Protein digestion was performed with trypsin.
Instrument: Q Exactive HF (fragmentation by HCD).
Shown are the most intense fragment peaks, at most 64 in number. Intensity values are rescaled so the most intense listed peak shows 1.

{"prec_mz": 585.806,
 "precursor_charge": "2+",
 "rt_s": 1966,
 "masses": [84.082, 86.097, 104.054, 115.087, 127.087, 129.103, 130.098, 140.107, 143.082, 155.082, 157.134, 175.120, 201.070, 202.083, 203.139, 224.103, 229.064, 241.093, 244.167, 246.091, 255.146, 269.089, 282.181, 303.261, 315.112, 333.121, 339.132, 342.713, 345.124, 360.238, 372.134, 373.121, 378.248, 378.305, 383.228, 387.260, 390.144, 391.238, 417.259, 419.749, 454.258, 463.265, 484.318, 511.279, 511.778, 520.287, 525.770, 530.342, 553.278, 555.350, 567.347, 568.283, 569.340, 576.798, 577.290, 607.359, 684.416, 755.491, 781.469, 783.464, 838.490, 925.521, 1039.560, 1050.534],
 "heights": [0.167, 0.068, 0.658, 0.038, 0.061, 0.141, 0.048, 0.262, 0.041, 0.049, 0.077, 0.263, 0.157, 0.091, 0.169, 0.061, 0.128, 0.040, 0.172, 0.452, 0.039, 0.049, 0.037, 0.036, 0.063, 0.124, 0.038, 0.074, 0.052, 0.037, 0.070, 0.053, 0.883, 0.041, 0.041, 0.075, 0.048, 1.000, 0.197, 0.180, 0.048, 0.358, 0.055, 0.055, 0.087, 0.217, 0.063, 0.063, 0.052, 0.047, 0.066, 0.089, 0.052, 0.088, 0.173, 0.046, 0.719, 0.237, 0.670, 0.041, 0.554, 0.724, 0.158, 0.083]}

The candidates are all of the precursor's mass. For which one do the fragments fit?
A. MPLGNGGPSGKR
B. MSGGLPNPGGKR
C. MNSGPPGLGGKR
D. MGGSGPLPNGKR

C, MNSGPPGLGGKR. Counting the matched b and y ions gives 4 for A, 8 for B, 17 for C and 15 for D.

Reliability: secure
Peak annotations: 175.120 is y1 | 360.238 is y3 | 417.259 is y4 | 530.342 is y5 | 684.416 is y7 | 342.713 is y7 2+ | 781.469 is y8 | 391.238 is y8 2+ | 838.490 is y9 | 419.749 is y9 2+ | 925.521 is y10 | 463.265 is y10 2+ | 1039.560 is y11 | 520.287 is y11 2+ | 246.091 is b2 | 333.121 is b3 | 390.144 is b4 | 454.258 is y10-H2O 2+ | 511.279 is y11-H2O 2+ | 511.778 is y11-NH3 2+ | 229.064 is b2-NH3 | 315.112 is b3-H2O | 372.134 is b4-H2O | 373.121 is b4-NH3 | 576.798 is parent-H2O 2+ | 577.290 is parent-NH3 2+ | 127.087 is internal GP-CO | 155.082 is internal GP | 202.083 is internal NS | 84.082 is imm K-NH3 | 86.097 is imm L/I | 104.054 is imm M